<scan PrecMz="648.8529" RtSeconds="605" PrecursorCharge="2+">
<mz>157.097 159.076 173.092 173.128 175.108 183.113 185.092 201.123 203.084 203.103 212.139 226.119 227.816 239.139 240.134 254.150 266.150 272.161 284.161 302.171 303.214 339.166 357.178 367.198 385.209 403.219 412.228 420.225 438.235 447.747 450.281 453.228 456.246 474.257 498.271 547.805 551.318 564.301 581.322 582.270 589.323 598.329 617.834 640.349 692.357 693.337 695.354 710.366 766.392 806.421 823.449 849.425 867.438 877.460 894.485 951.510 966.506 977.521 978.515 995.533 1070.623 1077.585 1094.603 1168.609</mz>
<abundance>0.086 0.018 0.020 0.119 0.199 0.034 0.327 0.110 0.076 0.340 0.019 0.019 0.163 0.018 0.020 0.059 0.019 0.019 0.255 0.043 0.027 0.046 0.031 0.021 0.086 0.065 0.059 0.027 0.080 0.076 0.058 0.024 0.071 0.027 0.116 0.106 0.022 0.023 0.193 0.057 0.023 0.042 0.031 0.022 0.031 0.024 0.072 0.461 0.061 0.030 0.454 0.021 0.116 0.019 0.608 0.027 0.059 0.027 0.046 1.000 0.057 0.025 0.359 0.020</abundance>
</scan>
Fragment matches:
303.214  y2 +RK
450.281  y3 +F
581.322  y4 +M
710.366  y5 +E
823.449  y6 +I
412.228  y6²⁺
894.485  y7 +A
447.747  y7²⁺
995.533  y8 +T
498.271  y8²⁺
1094.603  y9 +V
547.805  y9²⁺
598.329  y10²⁺ +T
203.103  b2 +TT
302.171  b3 +V
403.219  b4 +T
474.257  b5 +A
564.301  y4-NH3
692.357  y5-H2O
693.337  y5-NH3
806.421  y6-NH3
877.460  y7-NH3
977.521  y8-H2O
978.515  y8-NH3
1077.585  y9-NH3
589.323  y10-H2O²⁺
185.092  b2-H2O
284.161  b3-H2O
385.209  b4-H2O
456.246  b5-H2O
175.108  a2
173.092  int TA
173.128  int TV-CO
183.113  int TV-H2O
201.123  int TV
254.150  int VTA-H2O
272.161  int VTA
Rank 1: TTVTAIEMFRK
Conf.: near certain
Mods: none
Elemental formula: C57H97N15O17S
Monoisotopic mass: 1295.6908 Da
Precursor error: +0.4 ppm

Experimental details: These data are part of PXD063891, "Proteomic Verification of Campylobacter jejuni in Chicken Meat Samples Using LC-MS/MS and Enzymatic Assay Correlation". Bacterial colonies isolated from retail chicken meat, screened with a chromogenic hippuricase assay for Campylobacter jejuni, were analysed by shotgun proteomics to verify species identity. Isolates with both positive and negative enzymatic results were included. Sample conditions: material: bacterial colonies isolated from retail chicken meat; medium: selective agar, microaerobic, 37 °C; extract: whole-cell lysate, in-gel trypsin digest. Proteins were subjected to digestion with trypsin. Instrument | Orbitrap Exploris 240.